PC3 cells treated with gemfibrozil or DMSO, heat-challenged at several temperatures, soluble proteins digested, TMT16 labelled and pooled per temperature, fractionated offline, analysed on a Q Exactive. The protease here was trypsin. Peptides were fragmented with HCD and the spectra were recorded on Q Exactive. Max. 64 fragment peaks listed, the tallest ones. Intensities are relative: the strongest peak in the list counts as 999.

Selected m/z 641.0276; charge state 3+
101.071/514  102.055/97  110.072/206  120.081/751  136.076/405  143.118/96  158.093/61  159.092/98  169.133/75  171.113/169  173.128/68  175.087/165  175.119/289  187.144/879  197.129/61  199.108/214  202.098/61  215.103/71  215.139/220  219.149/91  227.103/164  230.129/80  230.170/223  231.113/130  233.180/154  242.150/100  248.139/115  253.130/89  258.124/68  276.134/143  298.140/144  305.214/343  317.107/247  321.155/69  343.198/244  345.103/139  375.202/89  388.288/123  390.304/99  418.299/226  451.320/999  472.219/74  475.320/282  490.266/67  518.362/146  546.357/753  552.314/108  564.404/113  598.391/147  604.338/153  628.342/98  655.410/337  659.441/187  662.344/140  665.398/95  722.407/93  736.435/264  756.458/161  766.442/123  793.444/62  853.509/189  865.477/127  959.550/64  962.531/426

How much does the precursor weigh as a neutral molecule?
1920.061 Da, i.e. (m/z − 1.00728) × 3.

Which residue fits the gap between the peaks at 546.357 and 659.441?
The spacing comes out at 113.084. That corresponds to leucine or isoleucine (L/I), residue mass 113.084.

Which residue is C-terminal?
Arginine, i.e. R.

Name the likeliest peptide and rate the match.
  [+304.2071]-LGALQGDPEALTLYR: very strong

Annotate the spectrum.
- 101.07: immonium Q
- 102.06: immonium E
- 136.08: immonium Y
- 158.09: y1-NH3
- 175.12: y1
- 242.15: int GAL
- 298.14: int PEA
- 305.21: whole tag
- 321.16: y2-NH3
- 390.30: a1
- 418.30: b1
- 475.32: b2
- 518.36: a3
- 546.36: b3
- 552.31: y4
- 659.44: b4
- 665.40: y5
- 736.44: y6
- 865.48: y7
- 959.55: b7
- 962.53: y8

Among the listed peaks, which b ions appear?
b1, b2, b3, b4 and b7.

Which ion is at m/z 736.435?
The signal at m/z 736.435 is annotated y6: the last 6 residues (ALTLYR), charge 1+.

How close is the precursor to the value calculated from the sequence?
From the calculated m/z, 641.0286, an error of -1.6 ppm follows.